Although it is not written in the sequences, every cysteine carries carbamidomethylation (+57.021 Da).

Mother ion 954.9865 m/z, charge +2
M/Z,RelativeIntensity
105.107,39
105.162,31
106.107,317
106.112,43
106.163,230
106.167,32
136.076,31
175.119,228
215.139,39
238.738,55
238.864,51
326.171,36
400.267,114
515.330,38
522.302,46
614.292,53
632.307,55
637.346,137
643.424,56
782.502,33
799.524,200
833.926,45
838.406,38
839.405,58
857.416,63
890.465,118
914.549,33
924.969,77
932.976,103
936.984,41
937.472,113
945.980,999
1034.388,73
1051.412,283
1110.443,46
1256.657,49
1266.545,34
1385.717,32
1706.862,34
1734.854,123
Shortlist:
1) ELTYQ(+0.98)TEEDRKNILR (50%)
2) ELTYQ(+0.98)TEEDRKNLLR (50%)
Peak labels for the first candidate: {"p-H2O++": 945.980, "y1": 175.119, "y6": 799.524, "y10++": 637.346, "b14": 1734.854, "y14++": 890.465, "y5": 643.424, "y10-NH3": 1256.657, "b9": 1110.443, "y8++": 522.302, "y13++": 833.926, "a2": 215.139, "y4": 515.330, "b3-H2O": 326.171, "a14": 1706.862, "b10": 1266.545, "y6-NH3": 782.502, "y7": 914.549, "immonium Y": 136.076}

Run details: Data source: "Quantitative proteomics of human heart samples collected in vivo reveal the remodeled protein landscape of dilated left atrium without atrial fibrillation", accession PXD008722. Origin (species): Homo sapiens. Experimental condition: material: right atrium biopsy; clinical group: mitral valve regurgitation; fraction: 7. enzyme=trypsin. Fragmentation by HCD; spectra measured on Q Exactive.